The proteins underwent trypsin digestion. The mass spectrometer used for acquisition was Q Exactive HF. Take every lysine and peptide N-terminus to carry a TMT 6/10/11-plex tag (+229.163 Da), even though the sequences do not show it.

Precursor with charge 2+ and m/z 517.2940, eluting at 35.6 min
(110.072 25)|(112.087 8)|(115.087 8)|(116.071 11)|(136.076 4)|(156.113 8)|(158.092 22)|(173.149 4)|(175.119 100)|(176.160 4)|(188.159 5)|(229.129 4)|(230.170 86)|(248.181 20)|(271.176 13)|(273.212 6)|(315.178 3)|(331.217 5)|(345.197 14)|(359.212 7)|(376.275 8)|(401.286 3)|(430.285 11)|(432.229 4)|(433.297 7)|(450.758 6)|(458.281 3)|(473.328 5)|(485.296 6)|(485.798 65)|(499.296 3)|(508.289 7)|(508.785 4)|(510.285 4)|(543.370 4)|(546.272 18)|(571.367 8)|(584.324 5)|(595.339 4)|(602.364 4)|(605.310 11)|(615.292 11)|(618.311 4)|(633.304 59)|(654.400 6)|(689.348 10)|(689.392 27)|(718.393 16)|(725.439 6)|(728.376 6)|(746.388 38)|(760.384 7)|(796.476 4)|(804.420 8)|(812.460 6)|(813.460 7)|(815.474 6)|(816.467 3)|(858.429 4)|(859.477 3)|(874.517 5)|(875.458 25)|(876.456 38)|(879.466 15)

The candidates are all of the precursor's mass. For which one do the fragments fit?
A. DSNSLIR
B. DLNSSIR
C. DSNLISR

Choose A, DSNSLIR.

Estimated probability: 99%
Marked peaks: 175.119 -> y1, 401.286 -> y3, 602.364 -> y5, 689.392 -> y6, 345.197 -> b1, 432.229 -> b2, 546.272 -> b3, 633.304 -> b4, 746.388 -> b5, 859.477 -> b6, 158.092 -> y1-NH3, 271.176 -> y2-NH3, 615.292 -> b4-H2O, 728.376 -> b5-H2O, 605.310 -> a4, 718.393 -> a5, 508.289 -> precursor-H2O²⁺, 508.785 -> precursor-NH3²⁺, 112.087 -> R-NH3 immonium, 230.170 -> intact tag